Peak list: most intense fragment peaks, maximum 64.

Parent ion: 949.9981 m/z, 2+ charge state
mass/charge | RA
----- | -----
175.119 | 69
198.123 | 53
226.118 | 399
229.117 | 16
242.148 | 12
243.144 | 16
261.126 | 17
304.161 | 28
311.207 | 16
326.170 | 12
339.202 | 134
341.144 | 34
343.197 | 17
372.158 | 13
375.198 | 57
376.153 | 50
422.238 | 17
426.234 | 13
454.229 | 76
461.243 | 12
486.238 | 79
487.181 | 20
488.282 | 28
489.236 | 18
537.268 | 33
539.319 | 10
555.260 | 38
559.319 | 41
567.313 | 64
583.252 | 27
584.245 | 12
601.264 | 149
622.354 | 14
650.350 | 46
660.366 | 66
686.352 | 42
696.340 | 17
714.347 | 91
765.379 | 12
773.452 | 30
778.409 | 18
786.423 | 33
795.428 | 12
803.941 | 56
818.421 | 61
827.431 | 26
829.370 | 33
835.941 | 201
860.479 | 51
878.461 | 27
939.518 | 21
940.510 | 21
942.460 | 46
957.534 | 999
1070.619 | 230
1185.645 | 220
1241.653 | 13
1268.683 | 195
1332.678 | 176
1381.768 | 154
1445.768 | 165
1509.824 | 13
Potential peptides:
* LDPQLM(+15.99)DLPSLTALAER	99%
Formula: C82H139N21O28S | Monoisotopic mass: 1897.9819 Da | Share of listed intensity explained: 92% | Backbone bonds with an ion: 15 of 16 | Stretches of unproven order: L1-D2
Peak labels: 175.119 (y1); 198.123 (int PQ-CO); 226.118 (int PQ); 229.117 (b2); 242.148 (int QL); 261.126 (int LM(+15.99)); 304.161 (y2); 326.170 (b3); 339.202 (int PQL); 341.144 (int DPQ); 375.198 (y3); 376.153 (int LM(+15.99)D); 426.234 (a4); 454.229 (b4); 486.238 (int PQLM(+15.99)); 488.282 (y4); 489.236 (int LM(+15.99)DL); 539.319 (a5); 559.319 (y5); 567.313 (b5); 601.264 (int PQLM(+15.99)D); 650.350 (b6-CH4SO); 660.366 (y6); 686.352 (a6); 696.340 (b6-H2O); 714.347 (b6); 765.379 (b7-CH4SO); 773.452 (y7); 778.409 (y14-H2O++); 803.941 (y15-CH4SO++); 827.431 (y15-NH3++); 829.370 (b7); 835.941 (y15++); 860.479 (y8); 878.461 (b8-CH4SO); 939.518 (y9-H2O); 940.510 (y9-NH3); 942.460 (b8); 957.534 (y9); 1070.619 (y10); 1185.645 (y11); 1268.683 (y12-CH4SO); 1332.678 (y12); 1381.768 (y13-CH4SO); 1445.768 (y13); 1509.824 (y14-CH4SO)

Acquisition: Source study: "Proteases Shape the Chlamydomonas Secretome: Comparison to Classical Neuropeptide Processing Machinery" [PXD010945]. The sample was prepared from Chlamydomonas reinhardtii. The sample: material: soluble secretome of mating gametes; extract: SDS-PAGE gel slice, tryptic digest. Digestion: trypsin. MS/MS acquired on Orbitrap Fusion.